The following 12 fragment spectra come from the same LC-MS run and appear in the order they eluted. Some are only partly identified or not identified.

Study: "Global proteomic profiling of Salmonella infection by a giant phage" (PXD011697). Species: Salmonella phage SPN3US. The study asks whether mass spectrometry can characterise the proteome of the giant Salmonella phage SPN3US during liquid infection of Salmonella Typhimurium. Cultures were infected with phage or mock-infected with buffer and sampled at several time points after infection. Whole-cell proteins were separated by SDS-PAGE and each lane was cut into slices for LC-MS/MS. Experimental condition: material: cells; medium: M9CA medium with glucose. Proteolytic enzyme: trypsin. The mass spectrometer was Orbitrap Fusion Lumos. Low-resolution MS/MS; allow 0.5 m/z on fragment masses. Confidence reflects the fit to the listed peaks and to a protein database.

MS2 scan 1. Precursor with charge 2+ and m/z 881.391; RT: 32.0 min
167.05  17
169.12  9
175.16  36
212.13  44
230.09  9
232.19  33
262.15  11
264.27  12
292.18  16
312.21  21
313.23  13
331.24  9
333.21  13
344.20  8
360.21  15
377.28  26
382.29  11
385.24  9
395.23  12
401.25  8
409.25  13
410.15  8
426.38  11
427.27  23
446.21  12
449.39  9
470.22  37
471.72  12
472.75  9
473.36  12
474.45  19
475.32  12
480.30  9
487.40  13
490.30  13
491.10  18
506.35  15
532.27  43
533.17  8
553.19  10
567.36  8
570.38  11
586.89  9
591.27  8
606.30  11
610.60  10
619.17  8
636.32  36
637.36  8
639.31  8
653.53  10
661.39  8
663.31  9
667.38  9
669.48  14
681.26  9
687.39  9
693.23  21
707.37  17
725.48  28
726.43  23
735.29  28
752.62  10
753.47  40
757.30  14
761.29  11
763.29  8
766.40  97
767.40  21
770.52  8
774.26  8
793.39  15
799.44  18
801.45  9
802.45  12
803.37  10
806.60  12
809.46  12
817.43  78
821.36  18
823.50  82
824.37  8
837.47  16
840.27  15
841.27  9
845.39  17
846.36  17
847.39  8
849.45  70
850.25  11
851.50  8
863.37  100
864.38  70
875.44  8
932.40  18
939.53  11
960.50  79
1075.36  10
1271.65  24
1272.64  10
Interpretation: GTAM(+15.99)NPVDHPH(+57.02)GGGEGR
Match probability: 70%
Competing matches: none
Peak identities:
mz,ion
175.16,y1 +R
232.19,y2 +G
475.32,y5 +GGE
532.27,y6 +G
726.43,y7 +H(+57.02)
823.50,y8 +P
960.50,y9 +H
1271.65,y12 +PVD
636.32,y12^2
230.09,b3 +GTA
377.28,b4 +M(+15.99)
491.10,b5 +N
687.39,b7 +PV
939.53,b9 +DH
470.22,b9^2
344.20,y3-17
401.25,y4-17
212.13,b3-18
570.38,b6-18
774.26,a8
802.45,b8 or y15^2
533.17,y6 M+1
824.37,y8 M+1
1272.64,y12 M+1

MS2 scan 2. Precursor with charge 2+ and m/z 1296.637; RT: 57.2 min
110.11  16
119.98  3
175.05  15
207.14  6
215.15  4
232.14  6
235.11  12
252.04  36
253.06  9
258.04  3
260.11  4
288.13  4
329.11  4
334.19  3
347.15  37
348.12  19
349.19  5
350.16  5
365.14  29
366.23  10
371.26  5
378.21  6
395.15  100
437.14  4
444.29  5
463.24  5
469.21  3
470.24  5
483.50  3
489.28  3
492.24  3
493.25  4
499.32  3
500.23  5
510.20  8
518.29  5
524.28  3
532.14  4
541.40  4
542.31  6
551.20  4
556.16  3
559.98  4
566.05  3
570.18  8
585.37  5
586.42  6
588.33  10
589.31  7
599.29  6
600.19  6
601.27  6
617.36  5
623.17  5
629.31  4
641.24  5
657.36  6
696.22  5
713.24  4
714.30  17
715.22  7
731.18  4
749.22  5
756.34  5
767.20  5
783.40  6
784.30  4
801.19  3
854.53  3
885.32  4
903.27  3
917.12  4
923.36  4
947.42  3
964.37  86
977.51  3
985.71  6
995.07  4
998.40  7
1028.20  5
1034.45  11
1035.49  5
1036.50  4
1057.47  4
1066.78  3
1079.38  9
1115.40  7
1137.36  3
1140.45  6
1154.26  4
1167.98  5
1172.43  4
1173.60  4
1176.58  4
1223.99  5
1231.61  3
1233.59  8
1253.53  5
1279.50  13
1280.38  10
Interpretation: HNLPHN(+0.98)SLNFVFHGGSGSTAQEIK
Match probability: 80%
Competing matches: HN(+0.98)LPHNSLNFVFHGGSGSTAQEIK, probability 5%
The site of the modification is ambiguous.
Peak identities (best match):
mz,ion
260.11,y2 +IK
588.33,y5 +AQE
977.51,y10
1034.45,y11 +G
252.04,b2 +HN
365.14,b3 +L
599.29,b5 +PH
714.30,b6 +N(+0.98)
371.26,y3-18
499.32,y4-18
500.23,y4-17
235.11,b2-17
347.15,b3-18
444.29,b4-18
696.22,b6-18
119.98,imm. F
366.23,b3 M+1
715.22,b6 M+1
1035.49,y11 M+1

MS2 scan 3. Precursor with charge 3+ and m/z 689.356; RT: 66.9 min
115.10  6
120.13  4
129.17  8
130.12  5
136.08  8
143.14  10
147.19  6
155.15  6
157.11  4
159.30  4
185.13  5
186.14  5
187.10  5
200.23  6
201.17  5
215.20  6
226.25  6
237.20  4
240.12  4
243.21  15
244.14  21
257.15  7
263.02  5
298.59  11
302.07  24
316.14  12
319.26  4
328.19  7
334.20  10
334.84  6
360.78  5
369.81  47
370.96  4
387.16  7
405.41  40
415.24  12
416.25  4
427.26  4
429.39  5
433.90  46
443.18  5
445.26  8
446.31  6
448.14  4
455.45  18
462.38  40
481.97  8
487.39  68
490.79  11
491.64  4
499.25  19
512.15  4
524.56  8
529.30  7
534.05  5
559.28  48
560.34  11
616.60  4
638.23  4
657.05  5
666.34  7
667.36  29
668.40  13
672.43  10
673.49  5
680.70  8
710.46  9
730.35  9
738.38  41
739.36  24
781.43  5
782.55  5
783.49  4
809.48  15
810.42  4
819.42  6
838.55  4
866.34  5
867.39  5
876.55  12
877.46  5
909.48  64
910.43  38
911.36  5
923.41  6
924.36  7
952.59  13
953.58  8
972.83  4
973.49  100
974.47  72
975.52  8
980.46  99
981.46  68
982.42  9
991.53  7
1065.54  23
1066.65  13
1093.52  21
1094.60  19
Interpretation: RAEAAPAAAGGGIPGM(+15.99)LPW(+31.99)PK
Match probability: 90%
Competing matches: none
Residues the ladder does not order: R1-A5, P18-W19
Peak identities:
mz,ion
147.19,y1 +K
244.14,y2 +P
559.28,y4 +PW(+31.99)
672.43,y5 +L
819.42,y6 +M(+15.99)
876.55,y7 +G
973.49,y8 +P
487.39,y8^2
499.25,b5
298.59,b6^2 +P
667.36,b7 +A
334.20,b7^2
738.38,b8 +A
369.81,b8^2
809.48,b9 +A
405.41,b9^2
866.34,b10 +G
433.90,b10^2
923.41,b11 +G
462.38,b11^2
980.46,b12 +G
490.79,b12^2
1093.52,b13 +I
445.26,y3-17
200.23,a2
129.17,a1 or y1-18
560.34,y4 M+1
668.40,b7 M+1
673.49,y5 M+1
739.36,b8 M+1
810.42,b9 M+1
877.46,y7 M+1
974.47,y8 M+1
981.46,b12 M+1

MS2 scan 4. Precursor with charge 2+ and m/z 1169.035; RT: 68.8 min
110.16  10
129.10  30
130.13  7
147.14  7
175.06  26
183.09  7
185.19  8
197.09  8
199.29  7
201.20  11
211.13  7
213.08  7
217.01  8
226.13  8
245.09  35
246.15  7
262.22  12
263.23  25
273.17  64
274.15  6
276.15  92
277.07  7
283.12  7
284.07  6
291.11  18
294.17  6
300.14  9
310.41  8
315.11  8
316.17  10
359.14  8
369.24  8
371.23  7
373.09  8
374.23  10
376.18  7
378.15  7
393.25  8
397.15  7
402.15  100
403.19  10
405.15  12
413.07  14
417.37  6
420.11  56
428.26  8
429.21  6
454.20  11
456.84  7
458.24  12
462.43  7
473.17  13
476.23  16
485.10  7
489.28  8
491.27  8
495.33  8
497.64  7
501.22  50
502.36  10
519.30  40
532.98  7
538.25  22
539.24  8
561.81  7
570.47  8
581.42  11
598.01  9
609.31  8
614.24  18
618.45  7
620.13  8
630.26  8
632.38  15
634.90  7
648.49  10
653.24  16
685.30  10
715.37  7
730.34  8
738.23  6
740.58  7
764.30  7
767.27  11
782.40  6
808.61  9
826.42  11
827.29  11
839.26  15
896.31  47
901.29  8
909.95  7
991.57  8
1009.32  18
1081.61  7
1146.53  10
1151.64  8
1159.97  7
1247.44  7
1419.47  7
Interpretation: (+42.01)-TFEVLATNGDTHLGGEDFDTR
Match probability: 90%
Competing matches: none
Residues the ladder does not order: T1-F2, A6-T7, G9-D10, F18-D19
Peak identities:
mz,ion
175.06,y1 +R
276.15,y2 +T
538.25,y4 +FD
653.24,y5 +D
782.40,y6 +E
839.26,y7 +G
896.31,y8 +G
1009.32,y9 +L
1146.53,y10 +H
1247.44,y11 +T
1419.47,y13 +GD
767.27,y14^2 +N
909.95,y17^2 +LAT
291.11,b2 +(+42.01)-TF
420.11,b3 +E
519.30,b4 +V
632.38,b5 +L
373.09,y3-18
764.30,y6-18
273.17,b2-18
402.15,b3-18
501.22,b4-18
614.24,b5-18
685.30,b6-18
901.29,b8-17
263.23,a2
491.27,a4
1159.97,precursor-18^2
110.16,imm. H
403.19,b3-18 M+1
502.36,b4-18 M+1
539.24,y4 M+1

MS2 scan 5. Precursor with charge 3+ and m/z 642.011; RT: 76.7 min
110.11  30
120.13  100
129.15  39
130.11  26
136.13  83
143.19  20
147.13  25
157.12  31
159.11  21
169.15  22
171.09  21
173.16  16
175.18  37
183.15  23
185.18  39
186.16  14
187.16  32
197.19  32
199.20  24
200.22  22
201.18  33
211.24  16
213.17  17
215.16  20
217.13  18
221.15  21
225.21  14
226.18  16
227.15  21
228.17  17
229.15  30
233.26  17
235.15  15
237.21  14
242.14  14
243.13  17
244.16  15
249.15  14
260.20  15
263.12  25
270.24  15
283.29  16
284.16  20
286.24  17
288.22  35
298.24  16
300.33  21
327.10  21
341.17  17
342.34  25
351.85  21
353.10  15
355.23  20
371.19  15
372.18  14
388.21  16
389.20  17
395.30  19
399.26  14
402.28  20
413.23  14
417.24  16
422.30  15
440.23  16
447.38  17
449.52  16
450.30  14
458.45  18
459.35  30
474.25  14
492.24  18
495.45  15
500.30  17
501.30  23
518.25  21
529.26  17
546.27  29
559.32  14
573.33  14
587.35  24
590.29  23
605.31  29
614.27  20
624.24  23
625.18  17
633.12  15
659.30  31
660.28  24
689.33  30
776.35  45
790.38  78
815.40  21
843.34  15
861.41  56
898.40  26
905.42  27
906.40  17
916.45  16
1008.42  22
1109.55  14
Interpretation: LPHVASPLTFATE(+14.02)EEIR
Match probability: 85%
Competing matches: none
Residues the ladder does not order: L1-A5
Peak identities:
mz,ion
175.18,y1 +R
288.22,y2 +I
417.24,y3 +E
546.27,y4 +E
689.33,y5 +E(+14.02)
790.38,y6 +T
861.41,y7 +A
1008.42,y8 +F
1109.55,y9 +T
518.25,b5
605.31,b6 +S
351.85,b7^2 +P
815.40,b8 +L
916.45,b9 +T
157.12,y1-18
529.26,y4-17
500.30,b5-18
587.35,b6-18
183.15,a2
399.26,y3-18 or b8-18^2
110.11,imm. H
120.13,imm. F

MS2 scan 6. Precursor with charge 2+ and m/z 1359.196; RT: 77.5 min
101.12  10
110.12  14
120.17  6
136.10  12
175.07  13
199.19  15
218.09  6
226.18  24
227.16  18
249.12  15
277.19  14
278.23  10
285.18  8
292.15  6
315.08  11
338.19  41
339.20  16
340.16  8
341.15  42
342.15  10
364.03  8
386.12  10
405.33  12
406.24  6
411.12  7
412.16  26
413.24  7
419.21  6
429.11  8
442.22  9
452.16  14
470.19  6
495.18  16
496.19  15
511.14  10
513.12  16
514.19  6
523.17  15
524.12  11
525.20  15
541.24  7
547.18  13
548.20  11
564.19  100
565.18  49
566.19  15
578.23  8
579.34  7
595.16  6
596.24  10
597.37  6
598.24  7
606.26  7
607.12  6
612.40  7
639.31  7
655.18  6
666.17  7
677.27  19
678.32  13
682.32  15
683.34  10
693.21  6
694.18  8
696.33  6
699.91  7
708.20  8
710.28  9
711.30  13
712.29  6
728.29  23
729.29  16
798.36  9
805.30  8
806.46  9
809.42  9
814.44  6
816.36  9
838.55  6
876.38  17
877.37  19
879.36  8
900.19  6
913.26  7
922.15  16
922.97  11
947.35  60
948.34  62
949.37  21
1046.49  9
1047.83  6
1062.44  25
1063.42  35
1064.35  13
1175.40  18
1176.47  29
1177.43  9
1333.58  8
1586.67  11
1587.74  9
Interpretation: LYQPQDATTNPSLILN(+0.98)AAQIPEYR
Match probability: 70%
Competing matches: LYQPQDATTNPSLILNAAQ(+0.98)IPEYR, probability 25%
The site of the modification is ambiguous.
Peak identities (best match):
mz,ion
175.07,y1 +R
338.19,y2 +Y
564.19,y4 +PE
677.27,y5 +I
805.30,y6 +Q
876.38,y7 +A
947.35,y8 +A
1062.44,y9 +N(+0.98)
1175.40,y10 +L
277.19,b2 +LY
816.36,b7
547.18,y4-17
728.29,b6-17
798.36,b7-18
900.19,b8-17
249.12,a2
136.10,imm. Y
565.18,y4 M+1

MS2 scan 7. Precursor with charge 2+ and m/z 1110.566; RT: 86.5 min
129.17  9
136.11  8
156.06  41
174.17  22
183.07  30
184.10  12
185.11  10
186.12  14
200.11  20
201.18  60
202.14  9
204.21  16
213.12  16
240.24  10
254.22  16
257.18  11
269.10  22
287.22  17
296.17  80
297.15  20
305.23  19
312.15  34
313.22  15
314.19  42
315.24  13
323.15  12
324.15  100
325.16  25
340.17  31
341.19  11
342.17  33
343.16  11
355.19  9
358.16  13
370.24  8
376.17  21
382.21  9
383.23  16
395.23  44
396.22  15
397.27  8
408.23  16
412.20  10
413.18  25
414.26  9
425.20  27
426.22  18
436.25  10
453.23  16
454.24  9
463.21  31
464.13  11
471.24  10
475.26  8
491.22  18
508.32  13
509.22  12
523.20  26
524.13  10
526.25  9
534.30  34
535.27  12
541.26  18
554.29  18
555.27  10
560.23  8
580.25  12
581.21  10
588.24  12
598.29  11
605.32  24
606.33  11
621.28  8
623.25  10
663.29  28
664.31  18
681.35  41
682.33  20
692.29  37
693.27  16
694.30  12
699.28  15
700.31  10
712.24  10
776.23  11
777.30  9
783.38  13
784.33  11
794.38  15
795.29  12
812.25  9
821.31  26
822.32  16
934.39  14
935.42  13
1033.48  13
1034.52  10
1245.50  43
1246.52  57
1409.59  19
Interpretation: (+42.01)-WLAQGTIYPDVIESAASATGK
Match probability: 65%
Competing matches: none
Peak identities:
mz,ion
204.21,y2 +GK
305.23,y3 +T
376.17,y4 +A
463.21,y5 +S
534.30,y6 +A
605.32,y7 +A
692.29,y8 +S
821.31,y9 +E
934.39,y10 +I
1033.48,y11 +V
1245.50,y13 +PD
623.25,y13^2
342.17,b2 +(+42.01)-WL
413.18,b3 +A
541.26,b4 +Q
598.29,b5 +G
699.28,b6 +T
186.12,y2-18
358.16,y4-18
588.24,y7-17
324.15,b2-18
395.23,b3-18
523.20,b4-18
580.25,b5-18
681.35,b6-18
794.38,b7-18
201.18,a1
314.19,a2
812.25,b7 or y16^2
136.11,imm. Y
396.22,b3-18 M+1
414.26,b3 M+1
464.13,y5 M+1
535.27,y6 M+1
606.33,y7 M+1
693.27,y8 M+1
822.32,y9 M+1
1034.52,y11 M+1

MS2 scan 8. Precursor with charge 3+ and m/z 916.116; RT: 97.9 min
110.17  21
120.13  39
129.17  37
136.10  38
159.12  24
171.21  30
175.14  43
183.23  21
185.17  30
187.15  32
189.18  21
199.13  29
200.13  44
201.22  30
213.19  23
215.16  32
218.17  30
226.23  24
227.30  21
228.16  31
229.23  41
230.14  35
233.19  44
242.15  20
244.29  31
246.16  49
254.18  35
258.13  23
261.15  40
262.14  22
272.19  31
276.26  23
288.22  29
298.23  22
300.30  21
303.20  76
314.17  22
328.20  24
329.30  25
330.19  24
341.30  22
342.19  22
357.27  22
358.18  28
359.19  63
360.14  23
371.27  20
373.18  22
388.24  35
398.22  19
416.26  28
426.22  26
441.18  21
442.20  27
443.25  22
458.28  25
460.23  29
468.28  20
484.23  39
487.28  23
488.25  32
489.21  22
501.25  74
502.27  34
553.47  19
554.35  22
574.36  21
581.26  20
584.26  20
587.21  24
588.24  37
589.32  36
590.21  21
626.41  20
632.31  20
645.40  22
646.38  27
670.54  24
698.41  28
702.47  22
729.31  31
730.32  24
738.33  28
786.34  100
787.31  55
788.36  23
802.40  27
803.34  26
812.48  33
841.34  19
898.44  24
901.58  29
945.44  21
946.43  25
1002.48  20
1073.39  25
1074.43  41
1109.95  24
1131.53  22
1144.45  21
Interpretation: NMITGAAQ(+0.98)M(+15.99)DGAILVVAATDGPMPQTR
Match probability: 35%
Competing matches: none
Peak identities:
mz,ion
175.14,y1 +R
276.26,y2 +T
501.25,y4 +PQ
632.31,y5 +M
729.31,y6 +P
786.34,y7 +G
1002.48,y9 +TD
1073.39,y10 +A
1144.45,y11 +A
246.16,b2 +NM
359.19,b3 +I
460.23,b4 +T
588.24,b6 +GA
646.38,b13^2
258.13,y2-18
342.19,b3-17
442.20,b4-18
218.17,a2
787.31,y7 M+1

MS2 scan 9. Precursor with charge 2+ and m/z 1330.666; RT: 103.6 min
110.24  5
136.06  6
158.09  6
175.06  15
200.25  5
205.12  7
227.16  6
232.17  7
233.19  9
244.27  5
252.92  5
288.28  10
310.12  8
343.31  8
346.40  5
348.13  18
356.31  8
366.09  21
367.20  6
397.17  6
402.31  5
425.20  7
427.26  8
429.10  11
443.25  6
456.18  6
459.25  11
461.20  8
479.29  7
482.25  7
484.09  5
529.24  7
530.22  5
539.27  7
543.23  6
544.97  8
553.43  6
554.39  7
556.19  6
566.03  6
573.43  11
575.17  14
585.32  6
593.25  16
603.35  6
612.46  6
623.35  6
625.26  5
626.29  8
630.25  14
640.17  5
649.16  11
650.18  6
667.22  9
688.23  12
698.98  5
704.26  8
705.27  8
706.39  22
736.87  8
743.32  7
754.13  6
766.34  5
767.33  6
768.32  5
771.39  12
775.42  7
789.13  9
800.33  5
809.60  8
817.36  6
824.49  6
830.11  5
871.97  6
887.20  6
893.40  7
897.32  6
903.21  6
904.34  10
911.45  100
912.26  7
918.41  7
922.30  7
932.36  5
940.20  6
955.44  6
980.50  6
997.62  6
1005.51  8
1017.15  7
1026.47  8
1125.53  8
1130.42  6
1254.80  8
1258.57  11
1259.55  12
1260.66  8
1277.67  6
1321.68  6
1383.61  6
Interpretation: (+42.01)-AHDINLTDLLEEEVDPALGNGGLGR
Match probability: 85%
Competing matches: none
Residues the ladder does not order: A1-D3, T7-D8, L9-E11, P16-A17, G22-L23
Peak identities:
mz,ion
175.06,y1 +R
232.17,y2 +G
402.31,y4 +GL
459.25,y5 +G
573.43,y6 +N
630.25,y7 +G
743.32,y8 +L
911.45,y10 +PA
1026.47,y11 +D
1125.53,y12 +V
1383.61,y14 +EE
366.09,b3 +(+42.01)-AHD
479.29,b4 +I
593.25,b5 +N
706.39,b6 +L
922.30,b8 +TD
1277.67,b11 +LLE
158.09,y1-17
556.19,y6-17
233.19,b2-18
348.13,b3-18
461.20,b4-18
575.17,b5-18
688.23,b6-18
904.34,b8-18
1259.55,b11-18
367.20,b3 M+1
912.26,y10 M+1

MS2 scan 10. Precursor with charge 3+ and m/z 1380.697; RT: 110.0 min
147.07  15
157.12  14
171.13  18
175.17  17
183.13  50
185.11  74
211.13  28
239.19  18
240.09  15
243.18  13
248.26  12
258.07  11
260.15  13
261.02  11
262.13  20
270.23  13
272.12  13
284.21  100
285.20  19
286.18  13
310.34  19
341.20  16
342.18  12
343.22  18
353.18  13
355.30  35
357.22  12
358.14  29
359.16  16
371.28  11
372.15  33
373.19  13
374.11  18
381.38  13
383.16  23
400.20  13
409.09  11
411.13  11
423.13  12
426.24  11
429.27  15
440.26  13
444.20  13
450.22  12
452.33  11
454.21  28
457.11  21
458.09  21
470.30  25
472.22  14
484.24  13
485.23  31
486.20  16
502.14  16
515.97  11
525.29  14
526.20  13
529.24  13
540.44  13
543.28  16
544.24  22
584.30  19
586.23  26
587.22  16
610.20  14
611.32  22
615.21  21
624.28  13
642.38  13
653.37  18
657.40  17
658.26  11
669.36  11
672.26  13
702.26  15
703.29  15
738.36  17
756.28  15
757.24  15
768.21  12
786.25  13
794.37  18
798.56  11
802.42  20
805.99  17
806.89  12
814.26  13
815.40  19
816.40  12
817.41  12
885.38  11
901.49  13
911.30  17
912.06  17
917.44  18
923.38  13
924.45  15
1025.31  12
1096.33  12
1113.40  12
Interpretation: LAVVSTANQDSPLM(+15.99)GEAISGASGFPILGLDVW(+3.99)EHAYYLK
Match probability: 40%
Competing matches: none
Peak identities:
mz,ion
147.07,y1 +K
260.15,y2 +L
586.23,y4 +YY
657.40,y5 +A
794.37,y6 +H
923.38,y7 +E
185.11,b2 +LA
284.21,b3 +V
383.16,b4 +V
470.30,b5 +S
642.38,b7 +TA
243.18,y2-17
738.36,b8-18
157.12,a2

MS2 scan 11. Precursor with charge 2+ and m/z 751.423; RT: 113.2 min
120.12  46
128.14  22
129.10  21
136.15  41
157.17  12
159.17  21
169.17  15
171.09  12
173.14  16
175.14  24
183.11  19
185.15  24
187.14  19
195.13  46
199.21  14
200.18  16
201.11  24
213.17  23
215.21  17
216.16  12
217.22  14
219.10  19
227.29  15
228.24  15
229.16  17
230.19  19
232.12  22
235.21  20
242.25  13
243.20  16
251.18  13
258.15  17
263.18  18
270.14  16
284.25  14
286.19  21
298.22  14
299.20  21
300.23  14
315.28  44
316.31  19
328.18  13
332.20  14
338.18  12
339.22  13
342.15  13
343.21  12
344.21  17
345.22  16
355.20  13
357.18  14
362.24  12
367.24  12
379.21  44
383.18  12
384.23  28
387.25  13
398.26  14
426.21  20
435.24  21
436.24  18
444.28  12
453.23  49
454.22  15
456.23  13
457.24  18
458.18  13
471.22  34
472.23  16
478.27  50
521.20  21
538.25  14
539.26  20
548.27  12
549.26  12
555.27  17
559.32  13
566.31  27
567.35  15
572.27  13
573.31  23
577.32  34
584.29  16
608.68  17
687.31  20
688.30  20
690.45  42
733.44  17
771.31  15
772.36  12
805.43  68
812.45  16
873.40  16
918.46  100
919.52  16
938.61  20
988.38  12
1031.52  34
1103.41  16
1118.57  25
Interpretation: (+42.01)-LGGNSLLDLVVFGR
Match probability: 80%
Competing matches: none
Peak identities:
mz,ion
175.14,y1 +R
232.12,y2 +G
379.21,y3 +F
478.27,y4 +V
577.32,y5 +V
690.45,y6 +L
805.43,y7 +D
918.46,y8 +L
1031.52,y9 +L
1118.57,y10 +S
213.17,b2 +(+42.01)-LG
270.14,b3 +G
384.23,b4 +N
471.22,b5 +S
584.29,b6 +L
812.45,b8 +LD
559.32,y5-18
195.13,b2-18
367.24,b4-17
453.23,b5-18
566.31,b6-18
128.14,a1
185.15,a2
120.12,imm. F
919.52,y8 M+1

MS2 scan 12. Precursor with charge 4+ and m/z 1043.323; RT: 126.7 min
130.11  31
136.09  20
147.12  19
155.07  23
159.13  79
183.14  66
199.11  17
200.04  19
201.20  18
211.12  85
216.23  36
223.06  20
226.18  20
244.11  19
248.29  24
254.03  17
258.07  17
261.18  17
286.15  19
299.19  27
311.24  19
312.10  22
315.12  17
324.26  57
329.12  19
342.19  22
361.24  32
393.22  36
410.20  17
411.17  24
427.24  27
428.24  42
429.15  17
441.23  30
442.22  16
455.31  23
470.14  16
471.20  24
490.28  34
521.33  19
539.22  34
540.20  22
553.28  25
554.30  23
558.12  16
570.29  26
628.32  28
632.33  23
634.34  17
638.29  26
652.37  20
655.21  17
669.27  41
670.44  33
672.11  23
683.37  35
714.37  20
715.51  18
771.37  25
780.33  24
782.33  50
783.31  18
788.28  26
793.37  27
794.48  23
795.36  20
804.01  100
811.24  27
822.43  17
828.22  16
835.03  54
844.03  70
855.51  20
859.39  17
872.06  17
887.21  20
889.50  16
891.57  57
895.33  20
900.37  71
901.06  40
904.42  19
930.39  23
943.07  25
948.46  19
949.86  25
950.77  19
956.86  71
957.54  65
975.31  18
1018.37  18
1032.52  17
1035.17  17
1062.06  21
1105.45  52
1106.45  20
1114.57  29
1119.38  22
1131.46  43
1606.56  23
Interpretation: LPTE(+14.02)VEVPVIGGHSGVTILPLLSQIPGVSFTEQEAAELTK
Match probability: 45%
Competing matches: LPTEVE(+14.02)VPVIGGHSGVTILPLLSQIPGVSFTEQEAAELTK, probability 40%
The site of the modification is ambiguous.
Peak identities (best match):
mz,ion
147.12,y1 +K
248.29,y2 +T
361.24,y3 +L
490.28,y4 +E
632.33,y6 +AA
889.50,y8 +QE
1018.37,y9 +E
804.01,y15^2
211.12,b2 +LP
312.10,b3 +T
455.31,b4 +E(+14.02)
683.37,b6 +VE
782.33,b7 +V
672.11,b13^2
793.37,b16^2 +SGV
844.03,b17^2 +T
900.37,b18^2 +I
1062.06,b21^2 +LPL
130.11,y1-17
183.14,a2
427.24,a4
783.31,b7 M+1